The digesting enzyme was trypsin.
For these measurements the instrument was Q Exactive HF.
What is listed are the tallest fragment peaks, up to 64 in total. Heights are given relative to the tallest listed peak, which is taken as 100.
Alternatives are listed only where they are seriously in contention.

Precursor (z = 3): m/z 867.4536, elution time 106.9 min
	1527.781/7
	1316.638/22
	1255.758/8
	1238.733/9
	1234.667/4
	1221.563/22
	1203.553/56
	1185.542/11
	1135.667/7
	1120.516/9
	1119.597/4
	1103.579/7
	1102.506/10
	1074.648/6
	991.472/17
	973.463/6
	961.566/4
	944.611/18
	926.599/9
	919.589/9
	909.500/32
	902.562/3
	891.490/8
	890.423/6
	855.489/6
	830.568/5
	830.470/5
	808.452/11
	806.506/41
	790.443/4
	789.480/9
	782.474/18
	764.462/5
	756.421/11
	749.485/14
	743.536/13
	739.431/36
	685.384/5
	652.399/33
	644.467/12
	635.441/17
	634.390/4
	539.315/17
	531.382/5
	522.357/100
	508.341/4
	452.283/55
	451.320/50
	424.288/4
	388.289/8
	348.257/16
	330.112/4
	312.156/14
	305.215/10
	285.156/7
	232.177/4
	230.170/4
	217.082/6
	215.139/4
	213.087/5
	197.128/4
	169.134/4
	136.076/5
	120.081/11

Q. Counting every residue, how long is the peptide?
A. Length: 18 residues.

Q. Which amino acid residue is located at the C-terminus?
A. Residue: lysine (K).

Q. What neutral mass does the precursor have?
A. Neutral mass = 3 × (m/z − 1.00728) = 2599.339 Da.

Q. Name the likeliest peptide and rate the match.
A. [TMTpro]-FSLSC[Trioxidation]TETLMSELGNIAK[TMTpro] (confidence 90%)

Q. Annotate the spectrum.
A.
immonium F	120.081
internal TL-H2O	197.128
internal TL	215.139
internal SE	217.082
internal LGN	285.156
tag ion	305.215
a1	424.288
y1	451.320
b1	452.283
y2	522.357
b2	539.315
b3-H2O	634.390
y3	635.441
b3	652.399
b4	739.431
y4	749.485
y5-NH3	789.480
y5	806.506
b5	890.423
y6-NH3	902.562
y6	919.589
b6-H2O	973.463
b6	991.472
b7-H2O	1102.506
b7	1120.516
y8	1135.667
b8-H2O	1203.553
b8	1221.563
b9-H2O	1316.638

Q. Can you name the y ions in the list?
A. y1, y2, y3, y4, y5, y6 and y8.

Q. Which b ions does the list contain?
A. b1, b2, b3, b4, b5, b6, b7 and b8.